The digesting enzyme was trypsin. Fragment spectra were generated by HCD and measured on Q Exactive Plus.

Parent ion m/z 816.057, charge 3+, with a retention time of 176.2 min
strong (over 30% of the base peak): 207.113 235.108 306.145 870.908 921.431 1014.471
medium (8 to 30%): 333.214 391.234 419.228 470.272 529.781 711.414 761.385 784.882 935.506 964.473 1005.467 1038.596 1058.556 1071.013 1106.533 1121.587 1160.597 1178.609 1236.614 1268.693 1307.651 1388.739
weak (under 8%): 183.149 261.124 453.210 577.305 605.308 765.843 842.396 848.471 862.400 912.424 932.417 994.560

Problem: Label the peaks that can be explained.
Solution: 333.214 (y3 +SVK) | 470.272 (y4 +H) | 711.414 (y6 +LQ) | 848.471 (y7 +H) | 935.506 (y8 +S) | 1121.587 (y9 +W) | 1236.614 (y10 +D) | 1307.651 (y11 +A) | 784.882 (y13(2+) +NF) | 842.396 (y14(2+) +D) | 870.908 (y15(2+) +G) | 921.431 (y16(2+) +T) | 1014.471 (y17(2+) +W) | 1071.013 (y18(2+) +I) | 1106.533 (y19(2+) +A) | 235.108 (b2 +YA) | 306.145 (b3 +A) | 419.228 (b4 +I) | 605.308 (b5 +W) | 862.400 (y15-NH3(2+)) | 912.424 (y16-H2O(2+)) | 1005.467 (y17-H2O(2+)) | 207.113 (a2) | 391.234 (a4)

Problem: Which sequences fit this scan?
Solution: YAAIWTGDNFADWSHLQHSVK
Certainty: high